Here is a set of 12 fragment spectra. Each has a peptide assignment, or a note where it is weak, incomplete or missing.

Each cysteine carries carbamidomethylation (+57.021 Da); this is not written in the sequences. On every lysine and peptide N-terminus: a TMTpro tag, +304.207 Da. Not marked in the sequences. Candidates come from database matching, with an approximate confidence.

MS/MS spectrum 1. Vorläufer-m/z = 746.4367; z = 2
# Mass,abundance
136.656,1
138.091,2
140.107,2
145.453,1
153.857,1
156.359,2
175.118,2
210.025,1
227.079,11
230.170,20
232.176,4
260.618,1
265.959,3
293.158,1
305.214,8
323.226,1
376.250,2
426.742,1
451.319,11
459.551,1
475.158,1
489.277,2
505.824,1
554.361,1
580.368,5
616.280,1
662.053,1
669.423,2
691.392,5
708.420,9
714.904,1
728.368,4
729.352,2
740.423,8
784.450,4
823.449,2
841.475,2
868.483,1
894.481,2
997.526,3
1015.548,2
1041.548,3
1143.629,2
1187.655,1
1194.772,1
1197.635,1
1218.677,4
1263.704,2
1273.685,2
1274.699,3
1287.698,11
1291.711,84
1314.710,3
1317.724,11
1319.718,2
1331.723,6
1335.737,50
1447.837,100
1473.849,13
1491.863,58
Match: no reliable match

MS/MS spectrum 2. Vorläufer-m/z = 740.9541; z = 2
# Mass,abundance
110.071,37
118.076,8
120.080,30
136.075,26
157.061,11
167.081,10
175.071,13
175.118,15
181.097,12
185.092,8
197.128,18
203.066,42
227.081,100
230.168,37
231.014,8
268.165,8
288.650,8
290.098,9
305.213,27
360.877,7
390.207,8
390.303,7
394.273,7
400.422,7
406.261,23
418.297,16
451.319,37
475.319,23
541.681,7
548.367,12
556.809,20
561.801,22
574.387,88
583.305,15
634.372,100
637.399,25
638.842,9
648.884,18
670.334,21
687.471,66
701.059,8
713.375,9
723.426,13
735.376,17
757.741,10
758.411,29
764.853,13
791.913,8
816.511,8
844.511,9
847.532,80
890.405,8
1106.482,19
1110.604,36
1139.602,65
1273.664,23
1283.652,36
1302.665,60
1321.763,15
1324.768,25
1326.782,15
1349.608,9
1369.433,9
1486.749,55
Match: no confident match

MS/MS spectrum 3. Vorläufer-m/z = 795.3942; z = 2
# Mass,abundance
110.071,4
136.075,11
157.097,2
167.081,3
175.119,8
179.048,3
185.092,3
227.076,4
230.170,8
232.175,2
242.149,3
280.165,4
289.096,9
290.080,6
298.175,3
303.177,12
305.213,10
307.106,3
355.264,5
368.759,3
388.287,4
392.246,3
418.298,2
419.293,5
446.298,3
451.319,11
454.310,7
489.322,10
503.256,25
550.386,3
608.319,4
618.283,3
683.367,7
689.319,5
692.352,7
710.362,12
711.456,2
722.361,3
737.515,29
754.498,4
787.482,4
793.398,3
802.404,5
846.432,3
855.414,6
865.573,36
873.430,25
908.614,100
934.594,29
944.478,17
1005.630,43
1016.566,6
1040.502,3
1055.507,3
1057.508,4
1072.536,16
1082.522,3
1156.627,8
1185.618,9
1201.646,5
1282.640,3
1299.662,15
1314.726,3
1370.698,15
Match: unidentified

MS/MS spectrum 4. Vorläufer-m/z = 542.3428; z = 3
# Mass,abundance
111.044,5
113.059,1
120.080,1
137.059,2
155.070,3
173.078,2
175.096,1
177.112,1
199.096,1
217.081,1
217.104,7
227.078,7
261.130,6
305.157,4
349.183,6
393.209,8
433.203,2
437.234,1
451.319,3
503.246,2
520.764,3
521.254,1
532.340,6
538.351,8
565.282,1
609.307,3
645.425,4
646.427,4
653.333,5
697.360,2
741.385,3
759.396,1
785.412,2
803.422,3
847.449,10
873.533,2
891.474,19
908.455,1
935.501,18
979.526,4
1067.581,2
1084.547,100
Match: LNILDTLSK (confidence 75%)
Peak labels: 538.351 y2, 532.340 b2, 645.425 b3, 451.319 y1, 873.533 b5

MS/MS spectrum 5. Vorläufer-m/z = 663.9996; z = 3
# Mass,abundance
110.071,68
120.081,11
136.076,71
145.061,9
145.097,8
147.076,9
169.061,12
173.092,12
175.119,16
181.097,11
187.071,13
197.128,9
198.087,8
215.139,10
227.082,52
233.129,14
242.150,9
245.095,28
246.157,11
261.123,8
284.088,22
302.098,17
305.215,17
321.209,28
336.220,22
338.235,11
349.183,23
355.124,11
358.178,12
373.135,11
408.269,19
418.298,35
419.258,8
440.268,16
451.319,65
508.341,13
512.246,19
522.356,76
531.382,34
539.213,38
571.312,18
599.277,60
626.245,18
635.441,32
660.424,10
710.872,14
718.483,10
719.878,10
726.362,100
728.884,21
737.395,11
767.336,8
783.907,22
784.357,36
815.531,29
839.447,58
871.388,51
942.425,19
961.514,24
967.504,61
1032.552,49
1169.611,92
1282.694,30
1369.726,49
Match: no reliable match

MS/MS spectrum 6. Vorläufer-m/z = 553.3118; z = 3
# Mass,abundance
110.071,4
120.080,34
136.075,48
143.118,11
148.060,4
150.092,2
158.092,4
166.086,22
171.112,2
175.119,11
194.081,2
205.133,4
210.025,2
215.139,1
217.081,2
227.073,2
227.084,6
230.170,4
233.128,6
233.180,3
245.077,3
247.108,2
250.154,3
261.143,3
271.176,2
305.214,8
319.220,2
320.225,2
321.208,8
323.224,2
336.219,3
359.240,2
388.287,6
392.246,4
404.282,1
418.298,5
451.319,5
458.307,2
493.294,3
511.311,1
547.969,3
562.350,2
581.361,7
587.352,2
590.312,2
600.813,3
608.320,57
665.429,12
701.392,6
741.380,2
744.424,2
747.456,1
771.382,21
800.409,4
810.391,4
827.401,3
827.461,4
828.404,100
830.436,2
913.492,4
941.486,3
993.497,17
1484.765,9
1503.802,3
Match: no confident match

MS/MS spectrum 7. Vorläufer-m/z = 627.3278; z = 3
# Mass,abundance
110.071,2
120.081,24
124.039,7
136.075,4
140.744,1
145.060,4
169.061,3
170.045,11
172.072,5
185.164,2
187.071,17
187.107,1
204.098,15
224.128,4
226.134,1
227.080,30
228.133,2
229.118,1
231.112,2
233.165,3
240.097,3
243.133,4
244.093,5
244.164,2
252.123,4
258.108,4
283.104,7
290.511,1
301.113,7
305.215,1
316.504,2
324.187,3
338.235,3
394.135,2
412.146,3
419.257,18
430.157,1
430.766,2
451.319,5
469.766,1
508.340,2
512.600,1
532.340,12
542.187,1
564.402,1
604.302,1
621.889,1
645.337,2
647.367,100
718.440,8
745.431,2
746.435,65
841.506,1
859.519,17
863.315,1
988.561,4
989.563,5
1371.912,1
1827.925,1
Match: no confident match

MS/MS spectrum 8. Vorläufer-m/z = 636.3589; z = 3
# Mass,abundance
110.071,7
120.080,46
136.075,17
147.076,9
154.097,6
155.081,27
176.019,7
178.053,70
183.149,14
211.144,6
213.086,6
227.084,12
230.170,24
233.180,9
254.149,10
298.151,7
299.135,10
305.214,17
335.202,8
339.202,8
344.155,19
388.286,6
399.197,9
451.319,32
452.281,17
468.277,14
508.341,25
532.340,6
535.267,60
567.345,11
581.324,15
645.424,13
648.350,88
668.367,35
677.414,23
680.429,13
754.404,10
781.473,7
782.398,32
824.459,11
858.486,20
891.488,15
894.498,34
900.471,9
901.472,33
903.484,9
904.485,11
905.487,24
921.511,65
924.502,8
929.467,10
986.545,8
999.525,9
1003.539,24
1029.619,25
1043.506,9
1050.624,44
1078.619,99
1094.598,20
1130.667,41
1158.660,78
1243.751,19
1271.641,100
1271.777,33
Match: ILNHFGPM[Oxidation]PEK (confidence 25%); alternatively EFIGNM[Oxidation]ITTAGK isolated at M+1 (confidence 15%)
Another sequence also explains some of the peaks.
Peak labels under the best match: 120.080 immonium F, 451.319 y1, 677.414 y3, 305.214 tag ion, 645.424 b3, 903.484 y5-H2O, 110.071 immonium H

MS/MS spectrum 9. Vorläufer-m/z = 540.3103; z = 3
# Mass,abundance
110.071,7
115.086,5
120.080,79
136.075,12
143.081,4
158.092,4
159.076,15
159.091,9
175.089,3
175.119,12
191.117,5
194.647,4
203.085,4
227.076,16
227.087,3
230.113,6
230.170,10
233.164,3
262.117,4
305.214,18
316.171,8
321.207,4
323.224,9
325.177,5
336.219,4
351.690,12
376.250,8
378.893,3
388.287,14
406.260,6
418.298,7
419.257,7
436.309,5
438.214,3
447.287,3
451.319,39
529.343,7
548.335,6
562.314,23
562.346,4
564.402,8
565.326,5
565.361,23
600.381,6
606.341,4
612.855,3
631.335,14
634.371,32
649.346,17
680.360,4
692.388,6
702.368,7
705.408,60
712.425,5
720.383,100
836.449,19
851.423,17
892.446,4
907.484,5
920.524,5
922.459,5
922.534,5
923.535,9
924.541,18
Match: TLDAMAFNK (confidence 95%)
Peak labels: 120.080 immonium F, 705.408 b4, 451.319 y1, 634.371 b3, 565.361 y2, 836.449 b5, 305.214 tag ion, 406.260 b1, 548.335 y2-NH3, 907.484 b6, 712.425 y3

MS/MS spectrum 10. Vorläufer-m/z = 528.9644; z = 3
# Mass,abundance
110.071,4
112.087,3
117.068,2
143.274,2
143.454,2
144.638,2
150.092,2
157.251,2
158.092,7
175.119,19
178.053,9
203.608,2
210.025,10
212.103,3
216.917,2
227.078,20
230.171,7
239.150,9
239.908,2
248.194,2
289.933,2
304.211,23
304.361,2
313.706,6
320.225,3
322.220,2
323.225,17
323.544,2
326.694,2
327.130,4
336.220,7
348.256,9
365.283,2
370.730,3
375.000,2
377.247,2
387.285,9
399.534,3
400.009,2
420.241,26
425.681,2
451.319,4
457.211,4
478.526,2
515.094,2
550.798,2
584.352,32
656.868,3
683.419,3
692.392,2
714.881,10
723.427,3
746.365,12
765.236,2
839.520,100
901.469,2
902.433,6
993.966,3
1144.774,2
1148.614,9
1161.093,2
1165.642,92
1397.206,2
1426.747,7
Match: DPNDVRPIQAR (confidence 85%)
Peak labels: 839.520 y7, 1165.642 y10, 584.352 y5, 420.241 b1, 175.119 y1, 746.365 b4, 1148.614 y10-NH3, 158.092 y1-NH3, 327.130 int PND, 723.427 y6-NH3, 212.103 int PN, 112.087 immonium R-NH3, 370.730 y6++

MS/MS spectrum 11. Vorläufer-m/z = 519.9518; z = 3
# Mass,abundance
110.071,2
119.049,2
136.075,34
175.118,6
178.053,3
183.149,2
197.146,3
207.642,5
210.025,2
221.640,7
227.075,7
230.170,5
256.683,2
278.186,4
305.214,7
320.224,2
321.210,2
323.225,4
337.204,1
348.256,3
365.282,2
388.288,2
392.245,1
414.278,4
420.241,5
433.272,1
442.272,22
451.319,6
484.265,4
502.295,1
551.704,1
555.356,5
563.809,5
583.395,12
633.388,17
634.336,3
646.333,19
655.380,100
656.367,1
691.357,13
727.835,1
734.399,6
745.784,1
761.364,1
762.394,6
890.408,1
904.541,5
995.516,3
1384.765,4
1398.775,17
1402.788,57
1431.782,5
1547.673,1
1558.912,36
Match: HIIEDPCTLR (confidence 80%)
Peak labels: 442.272 b1, 646.333 y5, 305.214 tag ion, 221.640 b1++, 175.118 y1, 555.356 b2, 414.278 a1, 110.071 immonium H, 890.408 y7, 761.364 y6

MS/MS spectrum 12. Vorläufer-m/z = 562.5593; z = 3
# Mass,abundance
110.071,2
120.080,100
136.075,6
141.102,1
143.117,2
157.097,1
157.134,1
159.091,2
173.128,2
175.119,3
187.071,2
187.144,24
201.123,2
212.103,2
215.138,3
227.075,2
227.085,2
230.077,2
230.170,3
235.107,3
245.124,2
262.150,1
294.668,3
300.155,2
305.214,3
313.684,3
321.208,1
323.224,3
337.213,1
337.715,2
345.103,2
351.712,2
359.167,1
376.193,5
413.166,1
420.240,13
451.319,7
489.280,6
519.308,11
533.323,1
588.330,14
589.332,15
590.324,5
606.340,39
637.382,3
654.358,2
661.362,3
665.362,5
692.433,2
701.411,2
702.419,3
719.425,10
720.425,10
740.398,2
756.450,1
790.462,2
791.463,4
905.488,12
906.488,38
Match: not identified

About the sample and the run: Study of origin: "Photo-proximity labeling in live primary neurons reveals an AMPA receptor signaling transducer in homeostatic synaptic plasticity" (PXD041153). Sampled organism(s): Rattus norvegicus. Photo-proximity labeling with antibody-conjugated flavin photocatalysts was used in live primary rat neurons to biotinylate and recover proteins near the GluA1 subunit of AMPA receptors. Enriched proteins were quantified by TMT multiplexed proteomics to find interactors, leading to a calcium sensor involved in homeostatic plasticity. Digested with trypsin. Instrument for these spectra: Orbitrap Exploris 480. Fragment m/z values are singly charged equivalents where a charge could be assigned, and as recorded otherwise.